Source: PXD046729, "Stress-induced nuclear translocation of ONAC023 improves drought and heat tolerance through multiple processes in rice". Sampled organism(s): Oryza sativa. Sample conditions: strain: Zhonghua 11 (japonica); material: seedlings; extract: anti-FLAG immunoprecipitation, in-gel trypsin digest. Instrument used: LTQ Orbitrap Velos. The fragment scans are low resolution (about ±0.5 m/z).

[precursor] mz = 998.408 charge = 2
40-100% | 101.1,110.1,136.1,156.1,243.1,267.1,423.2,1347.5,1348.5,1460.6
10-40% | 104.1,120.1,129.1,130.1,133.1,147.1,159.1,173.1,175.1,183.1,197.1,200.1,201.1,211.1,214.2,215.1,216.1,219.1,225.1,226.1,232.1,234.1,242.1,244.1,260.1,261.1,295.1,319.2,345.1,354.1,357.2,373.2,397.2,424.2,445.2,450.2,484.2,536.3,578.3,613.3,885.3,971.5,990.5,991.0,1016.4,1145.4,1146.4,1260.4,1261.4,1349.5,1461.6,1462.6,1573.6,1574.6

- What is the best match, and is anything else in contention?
  MYQLIRT[Phospho]MVS[Phospho]T[Phospho]EGAR - 95%

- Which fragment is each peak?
  175.1 is y1, 613.3 is y5, 1347.5 is y10, 1460.6 is y11, 1573.6 is y12, 295.1 is b2, 423.2 is b3, 536.3 is b4, 445.2 is b7-H3PO4++, 267.1 is a2, 136.1 is immonium Y, 424.2 is b3 13C, 1348.5 is y10 13C, 1461.6 is y11 13C, 1574.6 is y12 13C

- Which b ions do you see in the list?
  b2, b3 and b4.

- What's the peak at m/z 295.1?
  The ion at m/z 295.1 is b2, corresponding to the first 2 residues (MY), charge 1+.